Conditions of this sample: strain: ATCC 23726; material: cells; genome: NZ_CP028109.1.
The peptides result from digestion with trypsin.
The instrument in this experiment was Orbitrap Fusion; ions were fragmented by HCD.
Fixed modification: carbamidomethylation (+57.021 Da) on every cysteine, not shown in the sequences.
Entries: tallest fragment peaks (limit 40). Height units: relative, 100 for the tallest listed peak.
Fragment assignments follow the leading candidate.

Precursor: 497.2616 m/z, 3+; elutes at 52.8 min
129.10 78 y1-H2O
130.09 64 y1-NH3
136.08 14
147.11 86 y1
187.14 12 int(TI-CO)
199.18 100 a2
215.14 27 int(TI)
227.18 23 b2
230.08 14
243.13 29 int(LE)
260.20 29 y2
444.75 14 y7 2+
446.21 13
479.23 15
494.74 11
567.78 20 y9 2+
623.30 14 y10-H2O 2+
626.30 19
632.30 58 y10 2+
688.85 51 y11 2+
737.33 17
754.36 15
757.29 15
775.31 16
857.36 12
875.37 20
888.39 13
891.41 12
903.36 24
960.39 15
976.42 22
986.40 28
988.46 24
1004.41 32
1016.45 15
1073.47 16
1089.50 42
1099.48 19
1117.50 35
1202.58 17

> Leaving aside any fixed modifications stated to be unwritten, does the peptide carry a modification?
No, none.

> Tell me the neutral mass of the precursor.
Computed: 1488.763 Da. Method: (m/z − 1.00728) × 3.

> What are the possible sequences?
{"ILEMDRENQTIK": "secure, 99%"}
Probable co-eluting peptide: KNDFPHQFSGGMK, charge 3, m/z 498.24; its peaks: y5 479.23, y6 626.30, y7 754.36, y8 891.41